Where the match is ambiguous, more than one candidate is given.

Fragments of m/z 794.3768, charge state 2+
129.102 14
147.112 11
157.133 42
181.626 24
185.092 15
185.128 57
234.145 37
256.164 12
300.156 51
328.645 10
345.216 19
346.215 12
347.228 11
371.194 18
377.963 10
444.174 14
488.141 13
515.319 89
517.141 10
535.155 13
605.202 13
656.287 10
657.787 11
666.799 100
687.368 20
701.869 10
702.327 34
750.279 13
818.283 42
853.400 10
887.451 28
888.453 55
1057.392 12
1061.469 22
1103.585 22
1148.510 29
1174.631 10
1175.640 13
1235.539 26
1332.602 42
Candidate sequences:
- AIAPSSGDSDGDPAISK [confident]
PTMs: none | Chemical formula: C65H106N18O28 | Backbone bonds with an ion: 10 of 16 | Measured neutral mass: 1586.739 Da | Order not fixed by the main ion series: A1-I2, G7-D10, G11-D12, P13-A14
Annotation: 129.102 y1-H2O; 147.112 y1; 157.133 a2; 185.092 int(PS); 185.128 b2; 234.145 y2; 256.164 b3; 347.228 y3; 444.174 int(PSSGD); 515.319 y5; 657.787 y14-H2O++; 666.799 y14++; 687.368 y7; 702.327 y15++; 1061.469 y11; 1148.510 y12; 1235.539 y13; 1332.602 y14

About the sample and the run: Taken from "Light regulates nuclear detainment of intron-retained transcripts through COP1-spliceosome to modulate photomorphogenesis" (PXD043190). Material from Arabidopsis thaliana was analysed. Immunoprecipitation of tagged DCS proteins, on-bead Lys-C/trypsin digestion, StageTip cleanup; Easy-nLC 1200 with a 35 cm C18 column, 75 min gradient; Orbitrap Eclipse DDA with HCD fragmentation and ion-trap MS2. The sample: genotype: DCS1 overexpression (YFP tag); treatment: immunoprecipitation bait DCS1 (YFP tag). The proteins were cleaved with trypsin. How were the ions fragmented? By HCD.